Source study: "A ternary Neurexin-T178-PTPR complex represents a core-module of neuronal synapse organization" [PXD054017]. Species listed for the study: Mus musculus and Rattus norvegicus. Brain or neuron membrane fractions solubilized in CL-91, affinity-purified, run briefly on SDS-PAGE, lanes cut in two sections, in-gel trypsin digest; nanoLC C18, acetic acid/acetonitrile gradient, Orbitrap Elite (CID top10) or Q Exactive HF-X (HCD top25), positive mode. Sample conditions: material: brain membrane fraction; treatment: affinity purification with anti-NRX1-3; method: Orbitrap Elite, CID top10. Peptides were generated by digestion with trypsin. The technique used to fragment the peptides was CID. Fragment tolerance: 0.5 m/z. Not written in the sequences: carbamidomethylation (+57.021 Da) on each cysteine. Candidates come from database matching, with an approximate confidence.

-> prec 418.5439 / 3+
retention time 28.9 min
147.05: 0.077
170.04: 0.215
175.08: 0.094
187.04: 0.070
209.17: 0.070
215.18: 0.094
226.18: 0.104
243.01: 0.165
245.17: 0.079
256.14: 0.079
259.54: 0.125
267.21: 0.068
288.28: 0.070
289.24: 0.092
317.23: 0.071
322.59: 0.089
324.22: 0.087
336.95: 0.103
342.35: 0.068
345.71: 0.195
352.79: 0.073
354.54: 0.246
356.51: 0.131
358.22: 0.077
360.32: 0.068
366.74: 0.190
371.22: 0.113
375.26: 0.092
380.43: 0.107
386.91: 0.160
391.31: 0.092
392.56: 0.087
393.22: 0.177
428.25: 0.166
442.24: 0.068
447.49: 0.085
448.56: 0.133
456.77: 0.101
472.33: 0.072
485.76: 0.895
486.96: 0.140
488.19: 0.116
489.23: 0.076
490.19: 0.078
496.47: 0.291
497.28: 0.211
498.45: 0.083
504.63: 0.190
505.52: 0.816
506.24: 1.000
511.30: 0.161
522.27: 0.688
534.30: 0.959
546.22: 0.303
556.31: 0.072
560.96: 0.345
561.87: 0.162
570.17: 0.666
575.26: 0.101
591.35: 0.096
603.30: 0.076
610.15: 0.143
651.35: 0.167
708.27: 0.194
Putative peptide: NKVGFGEEM(+15.99)VK
Estimated confidence: 0.99
Lower-ranked matches: none in contention
Formula: C54H88N14O18S; Theoretical neutral mass: 1252.6122 Da; Precursor mass error: -1.8 ppm; Bonds covered: 10 of 10; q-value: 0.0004; Measured neutral mass: 1252.610 Da; Order not fixed by the main ion series: none
Peaks accounted for:
y9++: 506.24
y4+: 522.27
y10++: 570.17
b5+: 546.22
y6+: 708.27
b7++: 366.74
b9++: 504.63
y3+: 393.22
y5+: 651.35
y7++: 428.25
a4+: 371.22
y8++: 456.77
a2+: 215.18
b3-H2O+: 324.22
y1+: 147.05
b6+: 603.30
y5-H2O++: 317.23